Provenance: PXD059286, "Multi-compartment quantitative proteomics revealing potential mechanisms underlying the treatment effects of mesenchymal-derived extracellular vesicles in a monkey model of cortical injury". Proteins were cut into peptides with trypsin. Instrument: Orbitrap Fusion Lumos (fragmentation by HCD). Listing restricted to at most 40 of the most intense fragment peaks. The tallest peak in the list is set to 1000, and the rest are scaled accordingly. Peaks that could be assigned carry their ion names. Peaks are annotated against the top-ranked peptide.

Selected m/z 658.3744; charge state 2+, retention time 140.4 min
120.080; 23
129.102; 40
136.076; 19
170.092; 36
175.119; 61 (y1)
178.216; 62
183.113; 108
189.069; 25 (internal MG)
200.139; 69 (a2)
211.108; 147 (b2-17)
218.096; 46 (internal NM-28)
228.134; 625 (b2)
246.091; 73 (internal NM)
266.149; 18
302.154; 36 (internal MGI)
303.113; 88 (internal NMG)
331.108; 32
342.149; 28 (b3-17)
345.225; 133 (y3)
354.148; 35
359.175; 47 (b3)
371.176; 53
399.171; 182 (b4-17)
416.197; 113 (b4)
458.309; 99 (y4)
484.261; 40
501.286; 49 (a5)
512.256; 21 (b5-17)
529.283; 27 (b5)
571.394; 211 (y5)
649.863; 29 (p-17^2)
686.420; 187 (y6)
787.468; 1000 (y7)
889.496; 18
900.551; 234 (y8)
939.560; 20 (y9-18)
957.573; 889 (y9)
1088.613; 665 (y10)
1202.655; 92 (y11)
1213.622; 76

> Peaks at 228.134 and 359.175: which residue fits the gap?
Taking the difference yields 131.041, in agreement with methionine (M), residue mass 131.040.

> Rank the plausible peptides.
LNMGITDLLGLR [99%]

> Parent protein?
Complement C4-B preproprotein (C4B, H9YW54), residues 326 to 337 (other genes whose proteins hold it: 2).